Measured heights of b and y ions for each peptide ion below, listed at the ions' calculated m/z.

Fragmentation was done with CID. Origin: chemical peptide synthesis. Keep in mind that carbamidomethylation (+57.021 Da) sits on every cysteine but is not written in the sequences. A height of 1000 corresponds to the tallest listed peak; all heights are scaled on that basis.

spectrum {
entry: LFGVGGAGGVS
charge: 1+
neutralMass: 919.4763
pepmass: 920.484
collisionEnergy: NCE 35
262.1397 1 y3
318.1812 1 b3
319.1612 2 y4
390.1983 6 y5
417.2496 5 b4
447.2198 34 y6
474.2711 13 b5
504.2412 154 y7
531.2925 22 b6
602.3297 98 b7
603.3097 52 y8
659.3511 71 b8
660.3311 220 y9
716.3726 130 b9
807.3995 25 y10
815.4410 1000 b10
}

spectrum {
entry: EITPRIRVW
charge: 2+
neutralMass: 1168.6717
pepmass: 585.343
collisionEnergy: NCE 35
205.0972 120 y1
243.1339 37 b2
287.1790 2 y4 2+
299.1714 7 b5 2+
304.1656 32 y2
344.1816 20 b3
365.2296 7 y5 2+
413.7560 126 y6 2+
433.7640 357 b7 2+
441.2344 9 b4
460.2667 78 y3
464.2798 59 y7 2+
483.2982 345 b8 2+
520.8218 1000 y8 2+
573.3508 106 y4
597.3355 26 b5
710.4196 14 b6
729.4518 5 y5
826.5046 33 y6
866.5207 36 b7
927.5523 7 y7
965.5891 126 b8
1040.6364 2 y8
}

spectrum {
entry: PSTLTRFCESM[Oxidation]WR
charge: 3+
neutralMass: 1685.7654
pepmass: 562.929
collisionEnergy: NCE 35
175.1190 8 y1
181.1028 1 y2 2+
185.0921 54 b2
286.1397 19 b3
298.1365 16 y4 2+
328.6899 17 b6 2+
361.1983 13 y2
362.6578 6 y5 2+
399.2238 31 b4
402.2242 10 b7 2+
442.6731 9 y6 2+
482.2395 21 b8 2+
500.2715 24 b5
508.2337 8 y3
516.2073 20 y7 2+
546.7607 52 b9 2+
594.2579 22 y8 2+
595.2657 43 y4
644.7817 336 y9 2+
656.3726 8 b6
663.7945 20 b11 2+
701.3237 303 y10 2+
724.3083 27 y5
751.8476 1000 y11 2+
795.3636 557 y12 2+
803.4410 4 b7
884.3389 16 y6
963.4717 2 b8
1031.4073 11 y7
1092.5143 5 b9
1179.5463 1 b10
1326.5817 2 b11
}

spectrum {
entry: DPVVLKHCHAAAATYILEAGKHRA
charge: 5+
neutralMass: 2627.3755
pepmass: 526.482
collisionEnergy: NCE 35
171.1082 16 y4 3+
190.1153 2 y5 3+
192.1111 12 y3 2+
213.0870 38 b2
246.1561 20 y2
256.1586 13 y4 2+
284.6693 27 y5 2+
294.5032 56 y8 3+
312.1554 77 b3
317.1690 14 b8 3+
332.1979 134 y9 3+
362.8553 24 b9 3+
383.2150 104 y3
384.7092 128 y7 2+
395.2345 111 b7 2+
410.2134 105 b11 3+
411.2238 73 b4
420.2349 203 y11 3+
433.8924 69 b12 3+
467.5930 60 y13 3+
475.2498 26 b8 2+
491.2540 254 b14 3+
491.2720 254 y14 3+
511.3099 141 y4
514.9511 152 y15 3+
543.7793 42 b9 2+
545.6085 52 b15 3+
560.6374 30 y16 3+
568.3314 85 y5
579.2979 1000 b10 2+
579.3250 1000 y10 2+
583.3031 101 b16 3+
614.8164 106 b11 2+
620.9978 109 b17 3+
629.8488 435 y11 2+
639.3685 199 y6
650.3350 230 b12 2+
652.4028 53 b6
664.0120 62 b18 3+
665.3673 143 y12 2+
685.8535 658 b13 2+
687.6910 159 b19 3+
700.8859 194 y13 2+
702.3655 55 y19 3+
736.3774 686 b14 2+
736.4044 686 y14 2+
749.3965 11 b21 3+
768.4111 36 y7
773.0831 10 y21 3+
789.4617 12 b7
806.1058 11 y22 3+
817.9090 498 b15 2+
838.4568 12 y23 3+
840.4525 9 y16 2+
847.1165 12 b23 3+
874.4510 75 b16 2+
881.4952 17 y8
920.4678 4 y17 2+
949.4924 3 b8
994.5792 2 y9
995.5144 2 b18 2+
1031.0330 2 b19 2+
1059.5437 3 b20 2+
1086.5513 1 b9
1109.5868 1 y20 2+
1157.5884 1 b10
1157.6426 1 y10
1228.6255 1 b11
1370.6997 1 b13
}